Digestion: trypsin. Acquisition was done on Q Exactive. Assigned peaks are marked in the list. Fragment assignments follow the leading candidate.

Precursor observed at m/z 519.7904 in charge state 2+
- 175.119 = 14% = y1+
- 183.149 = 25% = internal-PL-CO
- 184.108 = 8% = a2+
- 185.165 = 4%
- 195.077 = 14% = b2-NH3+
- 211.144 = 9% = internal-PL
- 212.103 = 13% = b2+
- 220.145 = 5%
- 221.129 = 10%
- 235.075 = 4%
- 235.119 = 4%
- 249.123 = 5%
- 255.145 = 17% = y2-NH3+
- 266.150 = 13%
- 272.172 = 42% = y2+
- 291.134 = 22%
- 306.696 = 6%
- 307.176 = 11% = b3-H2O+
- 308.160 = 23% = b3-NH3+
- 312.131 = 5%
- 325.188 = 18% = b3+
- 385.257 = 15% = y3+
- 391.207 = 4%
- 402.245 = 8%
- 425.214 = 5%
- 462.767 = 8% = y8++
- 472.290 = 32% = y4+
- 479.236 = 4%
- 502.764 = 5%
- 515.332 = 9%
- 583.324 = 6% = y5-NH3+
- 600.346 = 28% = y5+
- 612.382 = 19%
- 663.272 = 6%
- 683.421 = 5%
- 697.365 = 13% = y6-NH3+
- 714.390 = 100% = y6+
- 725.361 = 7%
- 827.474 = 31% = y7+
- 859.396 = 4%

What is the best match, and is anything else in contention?
1. NPLNQSLPR: very strong, 99%

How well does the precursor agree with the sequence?
Since the calculated m/z is 519.7882, the error works out to +4.3 ppm.